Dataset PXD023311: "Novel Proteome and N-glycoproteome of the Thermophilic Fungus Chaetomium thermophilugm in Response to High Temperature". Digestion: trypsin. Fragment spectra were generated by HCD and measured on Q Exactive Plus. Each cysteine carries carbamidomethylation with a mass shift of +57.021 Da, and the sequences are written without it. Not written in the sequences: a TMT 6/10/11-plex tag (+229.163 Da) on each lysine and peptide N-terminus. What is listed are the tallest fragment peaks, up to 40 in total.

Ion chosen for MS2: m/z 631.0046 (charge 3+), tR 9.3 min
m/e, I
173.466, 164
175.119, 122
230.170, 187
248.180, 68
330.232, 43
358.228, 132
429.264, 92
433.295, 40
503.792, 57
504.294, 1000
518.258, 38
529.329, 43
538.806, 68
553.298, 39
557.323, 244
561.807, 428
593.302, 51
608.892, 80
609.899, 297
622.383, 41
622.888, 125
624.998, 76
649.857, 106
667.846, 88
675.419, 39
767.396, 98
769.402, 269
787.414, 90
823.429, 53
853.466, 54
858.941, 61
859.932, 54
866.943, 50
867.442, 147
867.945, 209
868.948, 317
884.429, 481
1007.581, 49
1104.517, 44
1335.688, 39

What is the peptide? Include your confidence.
QAQPDN[Deamidated]GKPYSAR
Reliability: 99%

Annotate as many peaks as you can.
[(175.119, "y1"), (230.170, "tag ion"), (330.232, "a1"), (358.228, "b1"), (429.264, "b2"), (504.294, "y7^2"), (529.329, "a3"), (553.298, "y8-NH3^2"), (557.323, "b3"), (561.807, "y8^2"), (593.302, "y5"), (624.998, "precursor-H2O^3"), (649.857, "b8^2"), (667.846, "y10^2"), (767.396, "y12^2"), (769.402, "b5"), (823.429, "b11^2"), (858.941, "b12^2"), (884.429, "b6"), (1007.581, "y7")]

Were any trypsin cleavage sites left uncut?
No.

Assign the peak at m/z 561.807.
Peak at m/z 561.807, assigned y8^2: the last 8 residues (NGKPYSAR), charge 2+.